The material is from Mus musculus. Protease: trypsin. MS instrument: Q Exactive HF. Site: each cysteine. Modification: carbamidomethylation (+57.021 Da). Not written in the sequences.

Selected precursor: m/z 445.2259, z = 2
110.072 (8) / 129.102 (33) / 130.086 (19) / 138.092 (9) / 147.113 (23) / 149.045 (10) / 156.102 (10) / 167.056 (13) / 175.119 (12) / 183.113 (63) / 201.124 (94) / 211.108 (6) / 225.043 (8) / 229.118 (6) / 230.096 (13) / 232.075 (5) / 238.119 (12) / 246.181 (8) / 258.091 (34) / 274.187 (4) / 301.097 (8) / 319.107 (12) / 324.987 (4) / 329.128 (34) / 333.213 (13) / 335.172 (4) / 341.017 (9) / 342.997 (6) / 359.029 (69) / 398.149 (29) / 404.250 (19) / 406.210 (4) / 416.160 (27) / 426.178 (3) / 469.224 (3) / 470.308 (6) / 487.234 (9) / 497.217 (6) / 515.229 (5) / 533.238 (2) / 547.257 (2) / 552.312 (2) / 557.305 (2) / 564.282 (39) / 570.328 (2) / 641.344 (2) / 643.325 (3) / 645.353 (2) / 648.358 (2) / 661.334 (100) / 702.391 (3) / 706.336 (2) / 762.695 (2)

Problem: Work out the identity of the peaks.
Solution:
| m/z | ion |
|---|---|
| 147.113 | y1+ |
| 246.181 | y2+ |
| 333.213 | y3+ |
| 404.250 | y4+ |
| 564.282 | y5+ |
| 661.334 | y6+ |
| 229.118 | b2+ |
| 129.102 | y1-H2O+ |
| 130.086 | y1-NH3+ |
| 547.257 | y5-NH3+ |
| 643.325 | y6-H2O+ |
| 211.108 | b2-H2O+ |
| 201.124 | a2+ |
| 230.096 | internal PC-CO |
| 232.075 | internal CA |
| 258.091 | internal PC |
| 301.097 | internal CAS-H2O |
| 319.107 | internal CAS |
| 329.128 | internal PCA |
| 416.160 | internal PCAS |
| 515.229 | internal PCASV |

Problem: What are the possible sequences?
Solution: EVPCASVK
Estimated confidence: 0.99

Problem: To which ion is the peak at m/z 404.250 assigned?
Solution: The m/z 404.250 peak is y4+, meaning the last 4 residues (ASVK), charge 1+.

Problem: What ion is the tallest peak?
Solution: m/z 661.334 is labelled y6+, which refers to the last 6 residues (PCASVK), charge 1+.